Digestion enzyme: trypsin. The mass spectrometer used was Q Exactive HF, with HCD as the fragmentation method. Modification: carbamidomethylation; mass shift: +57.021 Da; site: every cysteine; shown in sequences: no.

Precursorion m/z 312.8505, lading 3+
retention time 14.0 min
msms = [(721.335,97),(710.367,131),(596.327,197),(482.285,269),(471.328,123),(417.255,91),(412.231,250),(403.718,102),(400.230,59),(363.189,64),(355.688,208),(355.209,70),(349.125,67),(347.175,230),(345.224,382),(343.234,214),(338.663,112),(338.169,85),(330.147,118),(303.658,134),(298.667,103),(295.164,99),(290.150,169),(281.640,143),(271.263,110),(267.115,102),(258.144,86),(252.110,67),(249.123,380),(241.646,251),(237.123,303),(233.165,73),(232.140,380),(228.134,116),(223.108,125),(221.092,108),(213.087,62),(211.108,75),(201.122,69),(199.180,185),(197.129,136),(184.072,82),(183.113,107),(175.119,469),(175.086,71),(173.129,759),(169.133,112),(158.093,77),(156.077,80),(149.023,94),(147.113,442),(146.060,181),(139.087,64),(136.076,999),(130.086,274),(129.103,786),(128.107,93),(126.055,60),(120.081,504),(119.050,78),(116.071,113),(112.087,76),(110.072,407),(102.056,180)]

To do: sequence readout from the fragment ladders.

The precursor ion (m/z 312.8505, charge 3+) has a neutral mass of 935.530 Da.

y-ion ladder, read starting at the C-terminus, from H2O plus a proton (19.018):
y1 175.119: +156.101 = R
y2 232.140: +57.021 = G
y3 345.224: +113.084 = L/I
y4 482.285: +137.061 = H
y5 596.327: +114.042 = N
y6 710.367: +114.040 = N
Difference between MH+ and the last y ion: 226.17 = a gap consistent with L/I + L/I

Together the steps give <226.17>NNHLGR, with each open stretch written as its mass. Any L could be I.

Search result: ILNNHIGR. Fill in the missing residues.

IL weighs 226.168, for the gap of 226.17.
The whole peptide comes to 935.530 Da, against 935.530 measured.

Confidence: 0.99
Identified fragments: y1 (175.12), imm. H (110.07), y3 (345.22), y2 (232.14), y4 (482.29), y4^2 (241.65), y7^2 (412.23), y6-NH3^2 (347.18), y6^2 (355.69), y5 (596.33), a2 (199.18), y6 (710.37), y5^2 (298.67), y7-NH3^2 (403.72), y1-NH3 (158.09), imm. R-NH3 (112.09)